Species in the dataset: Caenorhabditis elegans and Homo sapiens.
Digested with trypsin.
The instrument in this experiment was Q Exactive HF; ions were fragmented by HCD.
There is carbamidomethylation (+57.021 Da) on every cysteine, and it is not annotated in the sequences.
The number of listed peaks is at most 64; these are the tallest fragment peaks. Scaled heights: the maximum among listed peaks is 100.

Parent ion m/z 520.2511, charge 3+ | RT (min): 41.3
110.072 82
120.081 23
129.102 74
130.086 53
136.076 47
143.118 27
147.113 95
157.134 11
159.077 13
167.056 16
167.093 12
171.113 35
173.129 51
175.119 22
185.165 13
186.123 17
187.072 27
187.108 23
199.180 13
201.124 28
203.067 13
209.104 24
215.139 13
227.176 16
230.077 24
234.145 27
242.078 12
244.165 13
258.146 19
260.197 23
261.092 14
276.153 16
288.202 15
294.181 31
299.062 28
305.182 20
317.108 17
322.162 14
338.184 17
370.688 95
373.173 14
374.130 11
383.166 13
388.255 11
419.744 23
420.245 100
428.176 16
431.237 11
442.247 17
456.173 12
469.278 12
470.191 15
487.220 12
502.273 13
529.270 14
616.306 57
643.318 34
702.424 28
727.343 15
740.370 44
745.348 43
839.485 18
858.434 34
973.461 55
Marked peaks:
imm H: 110.07
y1-H2O: 129.10
y1-NH3: 130.09
a2: 143.12
y1: 147.11
b2: 171.11
y2: 234.15
b3: 258.15
y3: 305.18
int(SDN): 317.11
b4: 373.17
int(GSDN): 374.13
int(SSHA): 383.17
y4: 442.25
b5-NH3: 470.19
b5: 487.22
y5: 529.27
y6: 616.31
y7-H2O: 727.34
y7: 745.35
y8: 858.43
y9: 973.46
Candidate sequences:
#1 LGSDNVDLESSHASK [99%]
Modified residues: none | Elemental formula: C63H103N19O27 | Calculated monoisotopic mass: 1557.7271 Da | Intensity explained: 43% | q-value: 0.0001 | Neutral mass: 1557.731 Da | Stretches of unproven order: L1-G2